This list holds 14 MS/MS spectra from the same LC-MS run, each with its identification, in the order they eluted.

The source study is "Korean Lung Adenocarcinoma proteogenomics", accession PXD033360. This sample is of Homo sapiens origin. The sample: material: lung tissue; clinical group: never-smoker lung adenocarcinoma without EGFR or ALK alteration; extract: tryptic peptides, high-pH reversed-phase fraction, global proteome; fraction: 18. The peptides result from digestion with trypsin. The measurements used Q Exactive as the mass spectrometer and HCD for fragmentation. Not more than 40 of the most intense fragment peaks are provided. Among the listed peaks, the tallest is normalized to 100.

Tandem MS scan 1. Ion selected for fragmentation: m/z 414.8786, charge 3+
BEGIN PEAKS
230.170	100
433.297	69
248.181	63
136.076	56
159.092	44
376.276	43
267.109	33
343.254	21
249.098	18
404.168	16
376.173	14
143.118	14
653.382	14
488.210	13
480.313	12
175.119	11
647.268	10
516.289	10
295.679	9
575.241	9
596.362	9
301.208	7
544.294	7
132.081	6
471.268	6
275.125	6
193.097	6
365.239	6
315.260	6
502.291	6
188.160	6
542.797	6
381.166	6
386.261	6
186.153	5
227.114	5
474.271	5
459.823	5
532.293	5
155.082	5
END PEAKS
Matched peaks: 376.276: y1; 433.297: y2; 596.362: y3; 653.382: y4; 267.109: b2; 404.168: b3; 647.268: b5; 249.098: b2-H2O; 376.173: a3; 275.125: HH internal; 381.166: HWG internal; 136.076: imm Y; 159.092: imm W; 230.170: whole tag
Proposed sequence: [Acetyl]-SHHWGYGK[TMT6plex]
Certainty: 99%
Bond coverage: 6 of 7
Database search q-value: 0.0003
Measured neutral mass: 1241.614 Da

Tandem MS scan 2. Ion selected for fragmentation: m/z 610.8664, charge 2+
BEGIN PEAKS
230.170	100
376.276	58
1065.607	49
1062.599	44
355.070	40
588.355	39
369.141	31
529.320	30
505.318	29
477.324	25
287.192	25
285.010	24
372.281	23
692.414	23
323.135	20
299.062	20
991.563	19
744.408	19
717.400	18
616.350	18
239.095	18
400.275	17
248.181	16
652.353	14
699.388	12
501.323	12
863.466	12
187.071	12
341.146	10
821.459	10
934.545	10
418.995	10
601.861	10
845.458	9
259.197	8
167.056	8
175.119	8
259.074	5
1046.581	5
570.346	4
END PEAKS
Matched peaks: 376.276: y1; 477.324: y2; 692.414: y4; 821.459: y5; 934.545: y6; 287.192: b1; 400.275: b2; 529.320: b3; 616.350: b4; 744.408: b5; 845.458: b6; 588.355: y3-NH3; 259.197: a1; 372.281: a2; 501.323: a3; 601.861: p-H2O²⁺; 230.170: whole tag
Proposed sequence: [TMT6plex]-GLESQTK[TMT6plex]
Certainty: 99%
Bond coverage: 6 of 6
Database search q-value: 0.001
Measured neutral mass: 1219.718 Da

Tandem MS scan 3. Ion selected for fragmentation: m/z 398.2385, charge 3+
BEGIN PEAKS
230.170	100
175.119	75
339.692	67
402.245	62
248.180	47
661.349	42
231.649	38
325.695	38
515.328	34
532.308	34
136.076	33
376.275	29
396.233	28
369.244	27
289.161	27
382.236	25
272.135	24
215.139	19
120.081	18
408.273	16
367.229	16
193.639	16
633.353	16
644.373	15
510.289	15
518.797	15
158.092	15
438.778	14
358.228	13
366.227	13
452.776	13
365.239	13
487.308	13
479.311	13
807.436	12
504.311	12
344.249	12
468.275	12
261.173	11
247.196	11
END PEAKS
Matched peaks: 175.119: y1; 289.161: y2; 402.245: y3; 515.328: y4; 644.373: y5; 807.436: y6; 193.639: b1²⁺; 339.692: b3²⁺; 396.233: b4²⁺; 452.776: b5²⁺; 158.092: y1-NH3; 272.135: y2-NH3; 532.308: b2-NH3; 661.349: b3-NH3; 136.076: imm Y; 230.170: whole tag
Proposed sequence: [TMT6plex]-RYELLNR
Certainty: 99%
Bond coverage: 6 of 6
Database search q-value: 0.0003
Source protein: EH domain-binding protein 1 (EHBP1, Q8NDI1)
Measured neutral mass: 1191.694 Da

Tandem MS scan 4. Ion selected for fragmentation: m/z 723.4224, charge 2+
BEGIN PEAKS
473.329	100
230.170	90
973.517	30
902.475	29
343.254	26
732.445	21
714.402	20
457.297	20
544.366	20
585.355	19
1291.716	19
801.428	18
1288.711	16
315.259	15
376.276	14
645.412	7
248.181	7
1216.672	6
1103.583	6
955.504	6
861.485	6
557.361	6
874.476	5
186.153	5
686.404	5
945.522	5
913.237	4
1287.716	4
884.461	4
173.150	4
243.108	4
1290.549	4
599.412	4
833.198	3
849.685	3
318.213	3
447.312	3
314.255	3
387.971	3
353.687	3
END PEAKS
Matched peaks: 376.276: y1; 473.329: y2; 544.366: y3; 645.412: y4; 732.445: y5; 861.485: y6; 1103.583: y8; 343.254: b1; 457.297: b2; 585.355: b3; 714.402: b4; 801.428: b5; 902.475: b6; 973.517: b7; 884.461: b6-H2O; 955.504: b7-H2O; 315.259: a1; 557.361: a3; 686.404: a4; 945.522: a7; 243.108: NQ internal; 230.170: whole tag
Proposed sequence: [TMT6plex]-LNQESTAPK[TMT6plex]
Certainty: 99%
Bond coverage: 8 of 8
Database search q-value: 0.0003
Source protein: Mediator of DNA damage checkpoint protein 1 (MDC1, Q14676)
Measured neutral mass: 1444.830 Da

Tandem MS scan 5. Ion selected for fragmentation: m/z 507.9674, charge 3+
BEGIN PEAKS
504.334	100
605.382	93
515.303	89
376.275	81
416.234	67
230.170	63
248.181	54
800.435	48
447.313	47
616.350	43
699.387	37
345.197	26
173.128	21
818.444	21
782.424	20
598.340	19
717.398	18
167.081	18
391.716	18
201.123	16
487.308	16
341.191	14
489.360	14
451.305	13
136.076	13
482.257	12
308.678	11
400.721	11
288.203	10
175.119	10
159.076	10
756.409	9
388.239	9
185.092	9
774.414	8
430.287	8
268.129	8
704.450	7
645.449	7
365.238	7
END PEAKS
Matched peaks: 376.275: y1; 447.313: y2; 504.334: y3; 605.382: y4; 704.450: y5; 345.197: b1; 416.234: b2; 515.303: b3; 616.350: b4; 717.398: b5; 818.444: b6; 430.287: y2-NH3; 598.340: b4-H2O; 699.387: b5-H2O; 800.435: b6-H2O; 388.239: a2; 487.308: a3; 159.076: TG internal; 173.128: VT-CO internal; 201.123: VT internal; 230.170: whole tag
Proposed sequence: [TMT6plex]-DAVTTTVTGAK[TMT6plex]
Certainty: 99%
Bond coverage: 10 of 10
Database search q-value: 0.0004
Source protein: Perilipin-2 (PLIN2, Q99541)
Measured neutral mass: 1520.880 Da

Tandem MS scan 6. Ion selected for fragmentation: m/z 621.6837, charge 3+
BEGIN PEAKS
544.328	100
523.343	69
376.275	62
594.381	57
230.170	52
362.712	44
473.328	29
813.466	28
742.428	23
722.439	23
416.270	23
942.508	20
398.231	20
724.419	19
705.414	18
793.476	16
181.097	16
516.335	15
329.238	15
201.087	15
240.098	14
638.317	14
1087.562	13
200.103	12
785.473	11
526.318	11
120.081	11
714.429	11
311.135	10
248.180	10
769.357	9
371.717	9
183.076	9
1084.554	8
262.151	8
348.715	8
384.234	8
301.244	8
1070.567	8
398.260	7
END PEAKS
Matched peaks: 376.275: y1; 523.343: y2; 594.381: y3; 722.439: y4; 793.476: y5; 329.238: b1; 416.270: b2; 544.328: b3; 742.428: b5; 813.466: b6; 942.508: b7; 1070.567: b8; 705.414: y4-NH3; 398.260: b2-H2O; 526.318: b3-H2O; 724.419: b5-H2O; 301.244: a1; 516.335: a3; 714.429: a5; 785.473: a6; 183.076: AE-H2O internal; 200.103: QA internal; 201.087: AE internal; 120.081: imm F; 230.170: whole tag
Proposed sequence: [TMT6plex]-VSQPTAEQAQAFK[TMT6plex]
Certainty: 99%
Bond coverage: 11 of 12
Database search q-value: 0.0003
Source protein: Serine/threonine-protein kinase A-Raf (ARAF, P10398)
Measured neutral mass: 1862.029 Da

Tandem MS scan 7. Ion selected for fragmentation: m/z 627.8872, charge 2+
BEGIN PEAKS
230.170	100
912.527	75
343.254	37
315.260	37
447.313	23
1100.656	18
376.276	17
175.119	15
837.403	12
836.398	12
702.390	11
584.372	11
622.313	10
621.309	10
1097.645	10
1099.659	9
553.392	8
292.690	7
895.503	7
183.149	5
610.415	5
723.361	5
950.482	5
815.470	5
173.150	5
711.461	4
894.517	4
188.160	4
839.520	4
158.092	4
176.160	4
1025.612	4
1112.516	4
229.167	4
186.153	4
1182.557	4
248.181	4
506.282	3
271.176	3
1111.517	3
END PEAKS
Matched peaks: 175.119: y1; 702.390: y6; 815.470: y7; 912.527: y8; 343.254: b1; 553.392: b3; 610.415: b4; 711.461: b5; 839.520: b6; 158.092: y1-NH3; 271.176: y2-NH3; 894.517: y8-H2O; 895.503: y8-NH3; 315.260: a1; 230.170: whole tag
Proposed sequence: [TMT6plex]-LPIGTQQIR
Certainty: 99%
Bond coverage: 7 of 8
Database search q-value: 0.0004
Source protein: Collagen alpha-3(VI) chain (COL6A3, P12111)
Measured neutral mass: 1253.760 Da

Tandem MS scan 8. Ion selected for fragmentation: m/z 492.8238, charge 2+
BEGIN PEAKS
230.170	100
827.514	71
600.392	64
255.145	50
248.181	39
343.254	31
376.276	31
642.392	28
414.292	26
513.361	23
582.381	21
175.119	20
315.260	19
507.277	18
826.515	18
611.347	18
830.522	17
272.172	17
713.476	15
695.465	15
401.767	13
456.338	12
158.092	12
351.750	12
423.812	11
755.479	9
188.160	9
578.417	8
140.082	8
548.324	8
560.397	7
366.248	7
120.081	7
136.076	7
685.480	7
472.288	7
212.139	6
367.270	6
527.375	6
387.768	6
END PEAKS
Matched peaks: 175.119: y1; 272.172: y2; 472.288: y4; 642.392: y6; 343.254: b1; 414.292: b2; 513.361: b3; 600.392: b4; 713.476: b5; 158.092: y1-NH3; 255.145: y2-NH3; 582.381: b4-H2O; 695.465: b5-H2O; 315.260: a1; 685.480: a5; 230.170: whole tag
Proposed sequence: [TMT6plex]-IAVSLPR
Certainty: 99%
Bond coverage: 6 of 6
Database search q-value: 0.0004
Source protein: Small G protein signaling modulator 3 (SGSM3, Q96HU1)
Measured neutral mass: 983.633 Da

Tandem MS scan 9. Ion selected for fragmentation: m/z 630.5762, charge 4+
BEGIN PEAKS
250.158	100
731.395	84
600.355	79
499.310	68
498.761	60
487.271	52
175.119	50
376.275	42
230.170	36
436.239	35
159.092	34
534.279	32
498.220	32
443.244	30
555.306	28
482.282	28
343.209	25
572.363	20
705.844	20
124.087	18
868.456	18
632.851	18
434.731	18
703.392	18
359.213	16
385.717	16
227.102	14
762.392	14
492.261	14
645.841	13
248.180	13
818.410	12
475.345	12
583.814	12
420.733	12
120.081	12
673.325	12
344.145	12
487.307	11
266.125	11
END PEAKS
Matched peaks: 175.119: y1; 499.310: y4; 250.158: y4²⁺; 385.717: y7²⁺; 555.306: y10²⁺; 359.213: b1; 487.271: b2; 600.355: b3; 731.395: b4; 868.456: b5; 434.731: b5²⁺; 498.761: b6²⁺; 534.279: b7²⁺; 583.814: b8²⁺; 705.844: b10²⁺; 762.392: b11²⁺; 482.282: y4-NH3; 572.363: a3; 227.102: PE internal; 266.125: HQ internal; 344.145: VED internal; 498.220: PEGVD internal; 230.170: whole tag
Proposed sequence: [TMT6plex]-EQLMHQAVEDLPEGVDPARR
Certainty: 99%
Bond coverage: 13 of 19
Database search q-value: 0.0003
Source protein: Villin-like protein (VILL, O15195)
Measured neutral mass: 2518.276 Da

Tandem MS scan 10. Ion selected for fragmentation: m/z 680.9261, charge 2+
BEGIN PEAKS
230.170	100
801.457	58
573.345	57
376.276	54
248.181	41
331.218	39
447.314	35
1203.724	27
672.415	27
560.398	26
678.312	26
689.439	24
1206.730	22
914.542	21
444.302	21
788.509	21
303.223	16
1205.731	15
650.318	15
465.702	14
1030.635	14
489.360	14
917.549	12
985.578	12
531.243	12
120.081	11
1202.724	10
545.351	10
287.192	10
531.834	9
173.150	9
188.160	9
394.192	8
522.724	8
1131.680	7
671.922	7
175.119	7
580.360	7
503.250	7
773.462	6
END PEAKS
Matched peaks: 376.276: y1; 447.314: y2; 560.398: y3; 689.439: y4; 788.509: y5; 917.549: y6; 1030.635: y7; 331.218: b1; 444.302: b2; 573.345: b3; 672.415: b4; 801.457: b5; 914.542: b6; 985.578: b7; 303.223: a1; 545.351: a3; 773.462: a5; 671.922: p-H2O²⁺; 230.170: whole tag
Proposed sequence: [TMT6plex]-TLEVEIAK[TMT6plex]
Certainty: 99%
Bond coverage: 7 of 7
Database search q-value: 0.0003
Source protein: Plasmalemma vesicle-associated protein (PLVAP, Q9BX97)
Measured neutral mass: 1359.838 Da

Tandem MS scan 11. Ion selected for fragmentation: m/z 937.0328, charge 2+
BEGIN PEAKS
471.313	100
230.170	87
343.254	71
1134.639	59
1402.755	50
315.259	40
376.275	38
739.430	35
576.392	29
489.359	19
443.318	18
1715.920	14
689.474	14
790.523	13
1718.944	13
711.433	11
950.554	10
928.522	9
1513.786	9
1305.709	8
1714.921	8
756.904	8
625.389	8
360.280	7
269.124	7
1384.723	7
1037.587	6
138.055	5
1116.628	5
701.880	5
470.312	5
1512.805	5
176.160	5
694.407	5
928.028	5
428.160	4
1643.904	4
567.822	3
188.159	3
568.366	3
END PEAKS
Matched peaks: 376.275: y1; 489.359: y2; 576.392: y3; 689.474: y4; 790.523: y5; 950.554: y6; 1037.587: y7; 1134.639: y8; 567.822: y8²⁺; 1305.709: y10; 1402.755: y11; 701.880: y11²⁺; 343.254: b1; 471.313: b2; 568.366: b3; 625.389: b4; 739.430: b5; 1116.628: y8-H2O; 1512.805: y12-H2O; 1513.786: y12-NH3; 756.904: y12-H2O²⁺; 315.259: a1; 443.318: a2; 711.433: a5; 928.028: p-H2O²⁺; 928.522: p-NH3²⁺; 269.124: PGN internal; 230.170: whole tag
Proposed sequence: [TMT6plex]-IQPGNPSC[Carbamidomethyl]TLSLK[TMT6plex]
Certainty: 99%
Bond coverage: 12 of 12
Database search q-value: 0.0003
Measured neutral mass: 1872.051 Da

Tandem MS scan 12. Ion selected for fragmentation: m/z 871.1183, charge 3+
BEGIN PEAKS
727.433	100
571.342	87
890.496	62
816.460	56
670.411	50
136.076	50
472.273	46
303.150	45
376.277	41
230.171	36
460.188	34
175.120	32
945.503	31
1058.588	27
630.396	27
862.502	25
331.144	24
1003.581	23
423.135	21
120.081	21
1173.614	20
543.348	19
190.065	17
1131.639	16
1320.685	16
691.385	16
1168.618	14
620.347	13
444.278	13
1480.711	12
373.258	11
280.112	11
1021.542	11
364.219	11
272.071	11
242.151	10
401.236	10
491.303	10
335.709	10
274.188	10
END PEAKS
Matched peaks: 175.120: y1; 274.188: y2; 373.258: y3; 630.396: y6; 816.460: y8; 945.503: y9; 1058.588: y10; 1173.614: y11; 1320.685: y12; 1480.711: y13; 401.236: b2; 472.273: b3; 571.342: b4; 670.411: b5; 727.433: b6; 890.496: b7; 1003.581: b8; 1131.639: b9; 444.278: a3; 543.348: a4; 862.502: a7; 242.151: LQ internal; 423.135: C[Carbamidomethyl]FD internal; 120.081: imm F; 136.076: imm Y; 230.171: whole tag
Proposed sequence: [TMT6plex]-GNAVVGYLQC[Carbamidomethyl]FDLEGESGLVVR
Certainty: 99%
Bond coverage: 17 of 21
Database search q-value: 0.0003
Source protein: C2 domain-containing protein 5 (C2CD5, Q86YS7)
Measured neutral mass: 2610.333 Da

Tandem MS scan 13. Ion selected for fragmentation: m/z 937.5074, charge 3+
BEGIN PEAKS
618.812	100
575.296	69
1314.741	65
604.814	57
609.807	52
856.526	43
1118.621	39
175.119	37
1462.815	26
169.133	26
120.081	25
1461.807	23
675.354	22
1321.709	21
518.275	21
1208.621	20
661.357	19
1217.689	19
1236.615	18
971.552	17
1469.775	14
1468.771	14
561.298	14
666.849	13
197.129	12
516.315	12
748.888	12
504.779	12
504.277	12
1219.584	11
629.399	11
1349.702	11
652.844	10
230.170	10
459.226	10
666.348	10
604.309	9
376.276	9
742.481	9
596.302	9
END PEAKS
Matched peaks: 175.119: y1; 516.315: y4; 629.399: y5; 742.481: y6; 856.526: y7; 971.552: y8; 1118.621: y9; 1217.689: y10; 1314.741: y11; 1461.807: y12; 518.275: b7²⁺; 575.296: b8²⁺; 1236.615: b9; 618.812: b9²⁺; 1349.702: b10; 675.354: b10²⁺; 748.888: b11²⁺; 1219.584: b9-NH3; 609.807: b9-H2O²⁺; 666.348: b10-H2O²⁺; 1208.621: a9; 1321.709: a10; 169.133: PV-CO internal; 197.129: PV internal; 459.226: PVFD internal; 120.081: imm F; 230.170: whole tag; 666.849: b10-H2O²⁺ 13C; 1462.815: y12 13C
Proposed sequence: [TMT6plex]-REFTGSQNSIFPVFDNLLLLDR
Certainty: 99%
Bond coverage: 13 of 21
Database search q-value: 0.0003
Source protein: Vacuolar protein sorting-associated protein 33A (VPS33A, Q96AX1)
Measured neutral mass: 2809.500 Da

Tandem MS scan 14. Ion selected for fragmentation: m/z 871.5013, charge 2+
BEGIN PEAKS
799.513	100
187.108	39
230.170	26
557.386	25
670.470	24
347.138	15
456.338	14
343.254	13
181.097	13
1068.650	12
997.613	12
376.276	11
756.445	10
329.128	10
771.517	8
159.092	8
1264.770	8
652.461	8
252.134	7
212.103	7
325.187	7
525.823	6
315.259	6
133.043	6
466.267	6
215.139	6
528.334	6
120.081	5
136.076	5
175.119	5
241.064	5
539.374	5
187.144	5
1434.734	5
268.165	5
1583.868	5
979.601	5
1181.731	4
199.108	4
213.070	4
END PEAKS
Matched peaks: 187.108: y2; 347.138: y3; 343.254: b1; 456.338: b2; 557.386: b3; 670.470: b4; 799.513: b5; 997.613: b7; 1068.650: b8; 1181.731: b9; 329.128: y3-H2O; 539.374: b3-H2O; 652.461: b4-H2O; 979.601: b7-H2O; 1264.770: b10-H2O; 315.259: a1; 771.517: a5; 181.097: PT-H2O internal; 187.144: LT-CO internal; 199.108: PT internal; 215.139: LT internal; 133.043: imm C(cam); 230.170: whole tag
Proposed sequence: [TMT6plex]-ILTLEPTALTIC[Carbamidomethyl]PA
Certainty: 99%
Bond coverage: 10 of 13
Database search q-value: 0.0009
Source protein: Butyrophilin subfamily 3 member A1 (BTN3A1, O00481)
Measured neutral mass: 1740.988 Da